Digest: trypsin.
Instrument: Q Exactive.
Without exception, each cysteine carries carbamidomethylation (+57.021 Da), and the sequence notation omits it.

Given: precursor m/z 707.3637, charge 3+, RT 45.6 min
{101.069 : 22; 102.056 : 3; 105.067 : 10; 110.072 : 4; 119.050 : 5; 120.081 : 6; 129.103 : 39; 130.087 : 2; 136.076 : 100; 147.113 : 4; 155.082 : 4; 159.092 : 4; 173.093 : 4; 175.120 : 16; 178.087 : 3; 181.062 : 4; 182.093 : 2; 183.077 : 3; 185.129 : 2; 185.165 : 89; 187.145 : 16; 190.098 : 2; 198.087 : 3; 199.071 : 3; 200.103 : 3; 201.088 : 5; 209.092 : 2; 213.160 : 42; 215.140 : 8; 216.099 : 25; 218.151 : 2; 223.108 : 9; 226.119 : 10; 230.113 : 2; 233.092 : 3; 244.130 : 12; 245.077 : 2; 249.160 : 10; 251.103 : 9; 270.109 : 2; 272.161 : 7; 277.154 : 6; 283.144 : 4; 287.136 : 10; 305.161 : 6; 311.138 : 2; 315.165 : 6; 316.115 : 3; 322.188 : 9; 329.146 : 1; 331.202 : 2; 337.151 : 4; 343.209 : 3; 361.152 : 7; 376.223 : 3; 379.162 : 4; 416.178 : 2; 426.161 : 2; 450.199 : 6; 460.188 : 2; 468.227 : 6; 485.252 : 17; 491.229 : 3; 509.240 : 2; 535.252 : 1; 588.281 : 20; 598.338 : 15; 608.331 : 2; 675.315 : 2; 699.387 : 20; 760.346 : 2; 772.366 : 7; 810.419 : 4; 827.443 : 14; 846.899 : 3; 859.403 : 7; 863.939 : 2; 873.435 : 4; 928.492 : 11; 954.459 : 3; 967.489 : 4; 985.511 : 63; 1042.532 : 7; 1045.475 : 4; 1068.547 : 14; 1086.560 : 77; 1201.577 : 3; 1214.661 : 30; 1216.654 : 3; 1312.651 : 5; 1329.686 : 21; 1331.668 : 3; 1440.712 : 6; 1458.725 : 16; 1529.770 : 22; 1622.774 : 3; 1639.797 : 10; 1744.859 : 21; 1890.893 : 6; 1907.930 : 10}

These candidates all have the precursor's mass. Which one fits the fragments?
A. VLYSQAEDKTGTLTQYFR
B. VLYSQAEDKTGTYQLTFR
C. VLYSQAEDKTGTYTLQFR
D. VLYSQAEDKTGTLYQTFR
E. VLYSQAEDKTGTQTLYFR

VLYSQAEDKTGTQTLYFR, choice E. In terms of matched b and y ions, the counts are 16 for A, 15 for B, 15 for C, 15 for D and 18 for E.

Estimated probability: 0.99
Assigned peaks: 102.056 Imm-E, 120.081 Imm-F, 136.076 Imm-Y, 173.093 int(AE-CO), 175.120 y1, 183.077 int(AE-H2O), 185.165 a2, 187.145 int(TL-CO), 198.087 int(SQ-H2O), 200.103 int(QA), 201.088 int(AE), 213.160 b2, 215.140 int(TL), 216.099 int(SQ), 223.108 int(YS-CO), 230.113 int(TQ), 233.092 int(YS-H2O), 244.130 int(DK), 245.077 int(ED), 249.160 int(LY-CO), 251.103 int(YS), 277.154 int(LY), 283.144 int(YF-CO), 287.136 int(SQA), 305.161 y2-NH3, 311.138 int(YF), 316.115 int(AED), 322.188 y2, 329.146 int(QAE), 361.152 int(YSQ-H2O), 376.223 b3, 379.162 int(YSQ), 416.178 int(SQAE), 450.199 int(YSQA), 468.227 y3-NH3, 485.252 y3, 588.281 b11-NH3^2, 598.338 y4, 699.387 y5, 810.419 y6-NH3, 827.443 y6, 928.492 y7, 954.459 y16^2, 985.511 y8, 1068.547 y9-H2O, 1086.560 y9, 1214.661 y10, 1312.651 y11-NH3, 1329.686 y11, 1440.712 y12-H2O, 1458.725 y12, 1529.770 y13, 1744.859 y15, 1890.893 y16-NH3, 1907.930 y16